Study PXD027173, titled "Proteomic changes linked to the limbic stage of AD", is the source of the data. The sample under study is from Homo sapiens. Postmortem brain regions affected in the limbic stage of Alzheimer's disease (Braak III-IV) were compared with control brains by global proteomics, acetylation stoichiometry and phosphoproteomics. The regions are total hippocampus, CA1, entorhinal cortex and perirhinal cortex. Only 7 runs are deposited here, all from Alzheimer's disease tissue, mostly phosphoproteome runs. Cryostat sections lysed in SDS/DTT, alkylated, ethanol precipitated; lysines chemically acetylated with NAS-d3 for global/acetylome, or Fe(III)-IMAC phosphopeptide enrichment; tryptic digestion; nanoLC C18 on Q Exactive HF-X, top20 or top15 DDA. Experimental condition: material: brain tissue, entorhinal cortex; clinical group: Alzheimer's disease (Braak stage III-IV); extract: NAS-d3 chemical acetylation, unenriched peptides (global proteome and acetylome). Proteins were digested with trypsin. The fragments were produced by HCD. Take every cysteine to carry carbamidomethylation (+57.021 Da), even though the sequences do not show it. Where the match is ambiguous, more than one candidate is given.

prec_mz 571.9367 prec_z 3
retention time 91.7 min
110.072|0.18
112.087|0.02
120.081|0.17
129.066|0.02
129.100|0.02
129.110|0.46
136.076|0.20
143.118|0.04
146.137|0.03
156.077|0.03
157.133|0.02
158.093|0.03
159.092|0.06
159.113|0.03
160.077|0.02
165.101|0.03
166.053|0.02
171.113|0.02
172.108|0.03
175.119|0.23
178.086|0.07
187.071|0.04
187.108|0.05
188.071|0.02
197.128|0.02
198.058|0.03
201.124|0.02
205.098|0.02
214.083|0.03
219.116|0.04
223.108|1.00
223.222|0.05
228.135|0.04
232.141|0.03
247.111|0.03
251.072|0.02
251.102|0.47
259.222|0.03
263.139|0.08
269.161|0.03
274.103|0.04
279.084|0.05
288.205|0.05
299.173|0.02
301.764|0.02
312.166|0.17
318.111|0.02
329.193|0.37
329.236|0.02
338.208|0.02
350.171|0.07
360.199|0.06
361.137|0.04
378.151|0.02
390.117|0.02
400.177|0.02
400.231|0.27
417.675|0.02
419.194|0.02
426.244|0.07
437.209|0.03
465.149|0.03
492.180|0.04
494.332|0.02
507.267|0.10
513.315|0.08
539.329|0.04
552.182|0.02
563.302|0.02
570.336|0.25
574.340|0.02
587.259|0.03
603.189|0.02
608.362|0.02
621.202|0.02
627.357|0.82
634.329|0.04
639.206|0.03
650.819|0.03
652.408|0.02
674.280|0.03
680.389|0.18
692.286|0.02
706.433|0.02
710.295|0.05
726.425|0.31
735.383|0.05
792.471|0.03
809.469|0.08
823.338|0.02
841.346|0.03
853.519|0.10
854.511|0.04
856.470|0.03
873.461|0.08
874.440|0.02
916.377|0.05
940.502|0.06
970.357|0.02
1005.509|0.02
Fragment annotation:
  175.119 y1 +R
  232.141 y2 +G
  329.193 y3 +P
  165.101 y3^2
  400.231 y4 +A
  513.315 y5 +L
  570.336 y6 +G
  627.357 y7 +G
  726.425 y8 +V
  873.461 y9 +M[Oxidation]
  251.102 b2 +SY
  350.171 b3 +V
  710.295 b7
  841.346 b8 +M
  158.093 y1-17
  312.166 y3-17
  940.502 y10-64
  419.194 b4-18
  692.286 b7-18
  970.357 b9-18
  223.108 a2
  143.118 int(GL-28)
  159.113 int(VS-28)
  171.113 int(GL)
  187.071 int(GE)
  187.108 int(VS)
  219.116 int(M[Oxidation]V-28)
  228.135 int(GGL)
  247.111 int(M[Oxidation]V)
  263.139 int(YV)
  274.103 int(SGE)
  279.084 int(MM[Oxidation])
  299.173 int(GGLA)
  318.111 int(GEM)
  361.137 int(SSGE)
  378.151 int(MM[Oxidation]V)
  465.149 int(GEMM[Oxidation])
  112.087 imm(R-17)
  136.076 imm(Y)
Match: SYVSSGEMM[Oxidation]VGGLAPGR
Probability: 0.99
Modified residues: oxidation on M9
Chemical formula: C71H116N20O25S2
Monoisotopic mass: 1712.7862 Da
Precursor mass error: +1.2 ppm
Bond coverage: 12 of 16
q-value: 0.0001
Neutral mass: 1712.788 Da